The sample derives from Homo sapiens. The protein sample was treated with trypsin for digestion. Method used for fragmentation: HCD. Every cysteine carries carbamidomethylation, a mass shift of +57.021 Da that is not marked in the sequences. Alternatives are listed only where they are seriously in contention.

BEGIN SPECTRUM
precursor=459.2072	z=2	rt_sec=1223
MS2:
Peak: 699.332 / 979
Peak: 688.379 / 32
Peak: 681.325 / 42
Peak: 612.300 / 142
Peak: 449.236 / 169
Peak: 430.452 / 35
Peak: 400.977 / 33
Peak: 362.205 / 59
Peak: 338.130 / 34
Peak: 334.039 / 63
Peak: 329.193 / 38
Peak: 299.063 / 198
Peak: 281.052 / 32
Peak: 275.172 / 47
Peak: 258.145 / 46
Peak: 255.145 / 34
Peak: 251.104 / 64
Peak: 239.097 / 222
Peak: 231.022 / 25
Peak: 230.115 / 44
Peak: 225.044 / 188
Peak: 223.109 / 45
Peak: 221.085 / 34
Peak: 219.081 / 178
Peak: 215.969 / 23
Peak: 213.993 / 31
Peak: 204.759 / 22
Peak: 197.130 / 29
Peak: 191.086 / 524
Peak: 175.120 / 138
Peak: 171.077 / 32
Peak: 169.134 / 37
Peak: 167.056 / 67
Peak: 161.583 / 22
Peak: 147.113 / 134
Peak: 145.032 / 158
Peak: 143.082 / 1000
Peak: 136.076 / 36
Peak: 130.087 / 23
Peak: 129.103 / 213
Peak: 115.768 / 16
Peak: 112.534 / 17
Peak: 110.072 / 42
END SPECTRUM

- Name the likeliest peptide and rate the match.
  SMSYSSQK (0.99)

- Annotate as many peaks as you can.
    129.103 y1-H2O
  130.087 y1-NH3
  136.076 immonium Y
  147.113 y1
  191.086 a2
  219.081 b2
  223.109 int. SY-CO
  251.104 int. SY
  258.145 y2-NH3
  275.172 y2
  362.205 y3
  449.236 y4
  612.300 y5
  681.325 y6-H2O
  699.332 y6

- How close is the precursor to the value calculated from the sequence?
  Taking 459.2053 as the calculated m/z, the error equals +4.2 ppm.

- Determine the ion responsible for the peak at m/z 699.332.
  At m/z 699.332: y6, corresponding to the last 6 residues (SYSSQK), charge 1+.

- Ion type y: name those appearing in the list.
  y1, y2, y3, y4, y5 and y6.

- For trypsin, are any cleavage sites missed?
  Count: 0.